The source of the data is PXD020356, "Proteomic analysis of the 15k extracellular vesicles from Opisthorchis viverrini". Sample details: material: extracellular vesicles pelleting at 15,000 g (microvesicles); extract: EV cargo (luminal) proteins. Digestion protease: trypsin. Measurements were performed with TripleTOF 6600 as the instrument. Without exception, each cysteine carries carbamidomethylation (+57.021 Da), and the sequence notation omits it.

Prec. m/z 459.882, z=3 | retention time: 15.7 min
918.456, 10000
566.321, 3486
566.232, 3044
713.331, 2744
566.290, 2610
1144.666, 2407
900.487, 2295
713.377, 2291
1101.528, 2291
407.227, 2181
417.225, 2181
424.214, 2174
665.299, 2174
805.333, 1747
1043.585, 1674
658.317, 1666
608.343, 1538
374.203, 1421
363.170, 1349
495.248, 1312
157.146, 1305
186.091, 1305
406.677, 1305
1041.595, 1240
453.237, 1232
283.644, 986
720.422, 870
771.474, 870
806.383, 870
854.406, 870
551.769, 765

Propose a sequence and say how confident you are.
RFM(ox)DVM(ox)AAYNK
Match confidence: high
Could also be: nothing close

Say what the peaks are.
283.644: y5 2+
406.677: b6 2+
424.214: y3
495.248: y4
566.232: b4
566.290: y5
665.299: b5
713.331: y6

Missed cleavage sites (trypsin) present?
1 missed, following R1.

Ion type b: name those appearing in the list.
b4, b5 and b6.

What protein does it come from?
t-SNARE coiled-coil homology domain-containing protein (T265_00165, A0A075AK11), residues 192 to 202 (other genes whose proteins hold it: 1).

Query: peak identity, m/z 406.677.
Assignment for m/z 406.677: b6 2+, i.e. the first 6 residues (RFMDVM), charge 2+.